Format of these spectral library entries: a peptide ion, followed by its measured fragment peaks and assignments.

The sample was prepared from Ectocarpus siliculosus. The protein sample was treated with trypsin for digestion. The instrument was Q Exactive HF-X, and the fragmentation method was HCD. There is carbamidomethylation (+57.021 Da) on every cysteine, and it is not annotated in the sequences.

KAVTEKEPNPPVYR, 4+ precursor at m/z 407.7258
120.081 15
127.051 30
128.071 8
129.103 100
130.087 28
136.076 17 imm Y
145.061 14
145.097 59
147.113 80
157.134 18
173.056 22
173.093 30
173.129 8
175.119 35 y1+
183.113 10 b2-NH3+
185.092 7
185.129 17
197.129 18
204.134 9
213.087 7
215.914 11
218.151 8
233.129 66
261.124 46
267.655 11 y4++
279.136 7
288.083 16
292.143 7
300.157 7
310.176 51
316.182 23 y5++
320.171 10 y2-H2O+
331.207 7
335.229 14
338.181 17 y2+
348.167 22
352.215 10
359.120 14
363.166 10
390.247 45
399.230 22
399.767 11
400.260 22 b4+
431.758 25
432.259 67
435.779 11
437.247 43 y3+
437.742 9
442.250 9 b8++
444.212 9
467.778 24
472.204 16
490.757 11 b9-NH3++
499.269 11 b9++
524.319 12
534.304 72 y4+
560.350 10
574.318 9
575.330 32
631.354 9 y5+
632.345 7
661.403 9
703.426 7
718.315 18
Match confidence: 99%

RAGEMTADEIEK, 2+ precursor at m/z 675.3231
102.056 25 imm E
106.819 4
110.072 3
120.081 3
129.103 51 y1-H2O+
130.087 31 y1-NH3+
131.082 7
134.994 5
136.076 3
147.113 66 y1+
157.109 4
159.077 7 int GE-CO
175.119 5
184.171 12
187.072 3 int GE
199.182 3
201.087 3
215.342 11
222.124 3
240.136 16
243.135 4 int EI
245.078 13 int DE
258.146 52 y2-H2O+
276.157 54 y2+
288.121 5 int TAD
302.261 4
316.115 3 int ADE
323.651 3 b6++
350.169 5 b7-H2O++
359.170 3 b7++
389.241 16 y3+
407.682 3 b8-H2O++
414.210 7 b4+
416.684 9 b8++
472.204 3 b9-H2O++
481.202 10 b9++
500.272 4 y4-H2O+
518.285 19 y4+
545.248 8 b5+
618.309 3
633.308 4 y5+
646.298 7 b6+
655.315 4
658.321 5
666.321 16 prec-H2O++
666.815 25 prec-NH3++
689.334 3
717.337 14 b7+
815.343 3 b8-NH3+
832.365 55 b8+
933.406 7 a9+
936.429 4 y8+
944.368 5 b9-NH3+
961.408 100 b9+
963.397 3
1046.500 15 a10+
1047.488 6
1074.495 43 b10+
1076.483 3
1175.530 7 y11-H2O+
1193.533 4 y11+
1203.537 44 b11+
1221.531 6
1222.550 3
Match confidence: 99%